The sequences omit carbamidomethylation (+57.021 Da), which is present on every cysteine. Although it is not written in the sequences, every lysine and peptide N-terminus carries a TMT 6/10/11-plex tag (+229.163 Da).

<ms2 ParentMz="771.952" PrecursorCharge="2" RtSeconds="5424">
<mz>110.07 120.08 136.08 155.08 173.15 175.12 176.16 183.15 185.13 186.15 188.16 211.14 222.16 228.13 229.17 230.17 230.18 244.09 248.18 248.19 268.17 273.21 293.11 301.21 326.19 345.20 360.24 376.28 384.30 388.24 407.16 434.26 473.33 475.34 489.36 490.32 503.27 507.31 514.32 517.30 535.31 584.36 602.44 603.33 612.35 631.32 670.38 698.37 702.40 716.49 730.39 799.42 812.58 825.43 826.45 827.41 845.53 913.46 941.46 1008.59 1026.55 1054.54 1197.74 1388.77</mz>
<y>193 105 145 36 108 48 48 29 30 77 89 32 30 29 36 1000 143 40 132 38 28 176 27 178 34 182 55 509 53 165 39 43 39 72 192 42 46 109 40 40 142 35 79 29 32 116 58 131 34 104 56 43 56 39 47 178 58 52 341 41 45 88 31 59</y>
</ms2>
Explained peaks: y(1) = 376.28 | y(2) = 489.36 | y(3) = 602.44 | y(4) = 716.49 | y(5) = 845.53 | y(6) = 1008.59 | b(1) = 301.21 | b(2) = 388.24 | b(3) = 535.31 | b(4) = 698.37 | b(5) = 827.41 | b(6) = 941.46 | b(7) = 1054.54 | b(3)-H2O = 517.30 | a(1) = 273.21 | a(2) = 360.24 | a(3) = 507.31 | a(4) = 670.38 | a(5) = 799.42 | a(6) = 913.46 | a(7) = 1026.55 | int NI = 228.13 | int EN = 244.09 | int YE = 293.11 | int YEN = 407.16 | immonium F = 120.08 | immonium Y = 136.08 | cleaved tag = 230.17
First choice: ASFYENIIK 99%
Monoisotopic mass: 1541.8859 Da
Explained intensity: 66%
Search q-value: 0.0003
Protein: Dedicator of cytokinesis protein 5 (DOCK5, Q9H7D0)
Position in protein: 1346-1354
Measured neutral mass: 1541.889 Da
Order not fixed by the main ion series: none
Likely interfering peptide: SGEQVPLLLK, charge 2, m/z 771.49; its peaks: b(3) = 503.27 | b(4) = 631.32 | b(5) = 730.39 | y(5) = 812.58

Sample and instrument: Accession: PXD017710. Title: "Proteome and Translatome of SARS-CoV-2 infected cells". The sample under study is from Homo sapiens. Sample conditions: run type: fraction series; material: cells; fraction: 5. The proteins had been digested by trypsin. For these measurements the instrument was Q Exactive HF and fragmentation was done by HCD.